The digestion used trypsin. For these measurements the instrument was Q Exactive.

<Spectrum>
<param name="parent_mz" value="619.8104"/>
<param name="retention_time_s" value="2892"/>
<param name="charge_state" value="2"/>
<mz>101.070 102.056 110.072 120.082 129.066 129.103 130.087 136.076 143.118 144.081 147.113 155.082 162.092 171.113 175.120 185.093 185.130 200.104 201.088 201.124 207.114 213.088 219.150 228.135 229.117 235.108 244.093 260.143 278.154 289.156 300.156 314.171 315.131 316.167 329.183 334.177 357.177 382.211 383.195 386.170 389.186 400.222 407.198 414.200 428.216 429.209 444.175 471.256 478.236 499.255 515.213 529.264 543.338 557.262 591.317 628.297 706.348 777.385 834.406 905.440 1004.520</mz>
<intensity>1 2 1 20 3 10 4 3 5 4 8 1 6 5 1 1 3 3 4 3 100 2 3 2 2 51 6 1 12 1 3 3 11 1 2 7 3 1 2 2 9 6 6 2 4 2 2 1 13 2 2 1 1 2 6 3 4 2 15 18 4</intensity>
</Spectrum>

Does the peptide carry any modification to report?
No reportable modification.

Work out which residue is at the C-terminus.
K (lysine).

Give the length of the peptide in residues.
The peptide has 12 residues.

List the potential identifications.
SFVAGADIAEMK
Probability correct: 0.99

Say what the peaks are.
| m/z | ion |
|---|---|
| 101.070 | internal AG-CO |
| 102.056 | imm. E |
| 120.082 | imm. F |
| 129.066 | internal AG |
| 129.103 | y_1-H2O |
| 130.087 | y_1-NH3 |
| 143.118 | internal VA-CO |
| 147.113 | y_1 |
| 171.113 | internal VA |
| 185.130 | internal IA |
| 200.104 | internal AGA |
| 201.088 | internal AE |
| 201.124 | internal DI-CO |
| 207.114 | a_2 |
| 228.135 | internal VAG |
| 229.117 | internal DI |
| 235.108 | b_2 |
| 244.093 | internal GAD |
| 260.143 | y_2-H2O |
| 278.154 | y_2 |
| 300.156 | internal ADI |
| 314.171 | internal IAE |
| 315.131 | internal AGAD |
| 316.167 | b_3-H2O |
| 334.177 | b_3 |
| 357.177 | internal GADI |
| 389.186 | y_3-H2O |
| 407.198 | y_3 |
| 478.236 | y_4 |
| 591.317 | y_5 |
| 706.348 | y_6 |
| 777.385 | y_7 |
| 834.406 | y_8 |
| 905.440 | y_9 |
| 1004.520 | y_10 |

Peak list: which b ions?
b2 and b3.

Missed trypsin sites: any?
Missed sites: 0.

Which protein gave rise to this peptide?
3-hydroxybutyryl-CoA dehydratase (crt, A0A0B7GTK2, Treponema phagedenis), residues 59 to 70 (shared; other genes: 1).

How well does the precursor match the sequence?
The expected m/z is 619.8079, making the error +4.0 ppm.